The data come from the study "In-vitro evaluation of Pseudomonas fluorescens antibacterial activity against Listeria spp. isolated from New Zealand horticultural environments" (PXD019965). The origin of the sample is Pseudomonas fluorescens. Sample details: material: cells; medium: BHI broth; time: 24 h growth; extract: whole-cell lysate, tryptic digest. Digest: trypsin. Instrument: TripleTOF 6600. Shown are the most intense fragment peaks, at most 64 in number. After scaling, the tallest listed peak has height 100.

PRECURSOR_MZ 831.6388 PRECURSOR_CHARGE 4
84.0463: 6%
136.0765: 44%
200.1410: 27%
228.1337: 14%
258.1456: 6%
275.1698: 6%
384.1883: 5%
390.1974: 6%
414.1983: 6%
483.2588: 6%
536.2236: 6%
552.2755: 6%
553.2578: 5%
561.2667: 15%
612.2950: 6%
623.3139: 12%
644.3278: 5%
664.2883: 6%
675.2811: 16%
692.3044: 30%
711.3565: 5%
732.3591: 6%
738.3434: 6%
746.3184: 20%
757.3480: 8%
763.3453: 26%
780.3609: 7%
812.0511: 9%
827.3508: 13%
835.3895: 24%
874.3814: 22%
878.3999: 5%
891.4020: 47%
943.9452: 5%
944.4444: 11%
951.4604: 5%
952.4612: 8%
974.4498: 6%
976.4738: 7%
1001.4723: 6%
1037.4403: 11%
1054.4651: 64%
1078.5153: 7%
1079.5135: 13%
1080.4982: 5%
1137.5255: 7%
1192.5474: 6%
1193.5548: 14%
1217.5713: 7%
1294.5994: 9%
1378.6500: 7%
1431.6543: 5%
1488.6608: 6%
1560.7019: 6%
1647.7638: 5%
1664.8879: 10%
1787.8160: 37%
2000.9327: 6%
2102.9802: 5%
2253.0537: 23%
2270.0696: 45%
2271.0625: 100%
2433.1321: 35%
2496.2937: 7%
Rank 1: NLADFMAQYPATNVEVAGHTDSVGPDAYNQK, firm, 99%
Formula: C144H215N39O50S | Calculated monoisotopic mass: 3322.5201 Da | Intensity explained: 81% | Measured neutral mass: 3322.526 Da
Peak identities: 2271.0625 is y_22 isotope; 1054.4651 is b_9; 891.4020 is b_8; 2270.0696 is y_22; 136.0765 is immonium Y; 1787.8160 is y_17; 2433.1321 is y_23; 692.3044 is b_6; 200.1410 is a_2; 763.3453 is b_7; 835.3895 is y_7; 2253.0537 is y_22-NH3; 874.3814 is b_8-NH3; 746.3184 is b_7-NH3; 675.2811 is b_6-NH3; 561.2667 is b_5; 228.1337 is b_2; 1193.5548 is y_11; 623.3139 is y_5; 944.4444 is y_18++ isotope; 1037.4403 is b_9-NH3; 1294.5994 is y_12; 780.3609 is y_15++; 1078.5153 is y_10; 483.2588 is internal PATNV; 414.1983 is b_4; 275.1698 is y_2; 1488.6608 is y_14; 974.4498 is y_9-NH3; 2000.9327 is y_19; 552.2755 is y_4; 738.3434 is y_6; 258.1456 is y_2-NH3; 612.2950 is internal PATNVE; 1647.7638 is b_15-H2O; 943.9452 is y_18++; 384.1883 is internal PATN; 1431.6543 is y_13